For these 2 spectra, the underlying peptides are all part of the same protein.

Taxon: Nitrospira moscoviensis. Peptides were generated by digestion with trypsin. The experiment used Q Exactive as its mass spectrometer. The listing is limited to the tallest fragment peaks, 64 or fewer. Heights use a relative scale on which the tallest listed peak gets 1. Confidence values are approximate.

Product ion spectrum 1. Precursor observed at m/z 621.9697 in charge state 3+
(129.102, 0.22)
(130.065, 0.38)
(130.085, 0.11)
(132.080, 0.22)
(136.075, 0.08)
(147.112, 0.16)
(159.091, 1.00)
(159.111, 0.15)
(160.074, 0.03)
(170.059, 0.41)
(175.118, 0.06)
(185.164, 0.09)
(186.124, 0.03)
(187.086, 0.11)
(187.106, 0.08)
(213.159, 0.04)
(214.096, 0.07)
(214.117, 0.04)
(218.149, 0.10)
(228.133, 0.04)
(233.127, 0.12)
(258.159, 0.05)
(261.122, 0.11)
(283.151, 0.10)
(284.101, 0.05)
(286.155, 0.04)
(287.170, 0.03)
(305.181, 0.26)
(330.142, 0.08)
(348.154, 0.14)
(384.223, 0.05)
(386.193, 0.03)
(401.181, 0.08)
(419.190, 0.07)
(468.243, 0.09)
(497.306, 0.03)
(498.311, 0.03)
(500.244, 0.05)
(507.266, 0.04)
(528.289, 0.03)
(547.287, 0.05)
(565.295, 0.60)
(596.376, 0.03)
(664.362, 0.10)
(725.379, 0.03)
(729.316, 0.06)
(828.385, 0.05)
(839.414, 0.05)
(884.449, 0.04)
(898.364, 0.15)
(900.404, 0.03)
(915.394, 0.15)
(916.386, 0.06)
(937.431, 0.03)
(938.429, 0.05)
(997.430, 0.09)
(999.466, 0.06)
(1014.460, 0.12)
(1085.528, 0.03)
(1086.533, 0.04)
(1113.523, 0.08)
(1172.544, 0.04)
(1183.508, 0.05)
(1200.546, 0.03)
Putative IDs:
  WNDDRIDVWVPYSAK	0.99
Fragment ions:
129.102  y1-H2O
130.085  y1-NH3
136.075  immonium Y
147.112  y1
159.091  immonium W
218.149  y2
233.127  internal PY-CO
258.159  internal VW-CO
261.122  internal PY
283.151  y5²⁺
284.101  b2-NH3
286.155  internal VW
287.170  y3-H2O
305.181  y3
330.142  internal PYS-H2O
348.154  internal PYS
401.181  internal DVW
419.190  internal PYSA
468.243  y4
500.244  internal DDRI
547.287  y5-H2O
565.295  y5
664.362  y6
839.414  y14²⁺
898.364  b7-NH3
915.394  b7
997.430  b8-NH3
1014.460  b8
1172.544  a9
1183.508  b9-NH3
1200.546  b9

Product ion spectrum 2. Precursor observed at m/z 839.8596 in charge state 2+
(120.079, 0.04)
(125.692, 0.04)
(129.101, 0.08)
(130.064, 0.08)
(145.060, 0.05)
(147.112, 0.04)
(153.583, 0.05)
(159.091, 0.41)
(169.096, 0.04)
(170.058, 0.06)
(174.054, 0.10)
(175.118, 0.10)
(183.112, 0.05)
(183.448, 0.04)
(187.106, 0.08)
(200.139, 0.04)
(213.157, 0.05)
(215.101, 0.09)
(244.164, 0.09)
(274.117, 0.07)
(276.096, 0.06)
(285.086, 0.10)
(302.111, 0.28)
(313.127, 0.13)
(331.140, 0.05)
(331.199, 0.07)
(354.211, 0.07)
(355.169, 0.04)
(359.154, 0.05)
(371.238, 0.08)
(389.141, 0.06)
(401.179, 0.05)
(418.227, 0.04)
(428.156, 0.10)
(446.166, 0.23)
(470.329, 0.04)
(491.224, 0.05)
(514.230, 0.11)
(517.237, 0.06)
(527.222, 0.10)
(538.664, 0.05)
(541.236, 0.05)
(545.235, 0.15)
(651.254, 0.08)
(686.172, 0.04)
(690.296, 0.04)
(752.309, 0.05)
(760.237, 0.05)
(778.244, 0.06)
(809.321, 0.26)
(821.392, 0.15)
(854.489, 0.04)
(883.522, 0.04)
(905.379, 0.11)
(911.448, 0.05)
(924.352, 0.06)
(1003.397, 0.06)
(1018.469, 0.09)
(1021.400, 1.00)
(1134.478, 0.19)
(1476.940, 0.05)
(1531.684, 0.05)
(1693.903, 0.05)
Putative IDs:
  GSWDVLPDGTC[+57.0215]C[+57.0215]SPK	0.99
Fragment ions:
129.101  y1-H2O
145.060  b2
147.112  y1
159.091  immonium W
187.106  internal DV-CO
213.157  internal VL
215.101  internal DV
244.164  y2
274.117  internal SW
302.111  internal WD
313.127  b3-H2O
331.140  b3
331.199  y3
389.141  internal SWD
401.179  internal WDV
428.156  b4-H2O
446.166  b4
491.224  y4
517.237  a5
527.222  b5-H2O
545.235  b5
651.254  y5
752.309  y6
809.321  y7
924.352  y8
1003.397  y9-H2O
1021.400  y9
1134.478  y10

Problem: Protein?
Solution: IPT/TIG domain-containing protein (NITMOv2_2480, A0A0K2GD69).

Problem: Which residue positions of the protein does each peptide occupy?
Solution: WNDDRIDVWVPYSAK (351-365), GSWDVLPDGTCCSPK (520-534).

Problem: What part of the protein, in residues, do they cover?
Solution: The protein has 568 residues and they cover 30 of them (5%).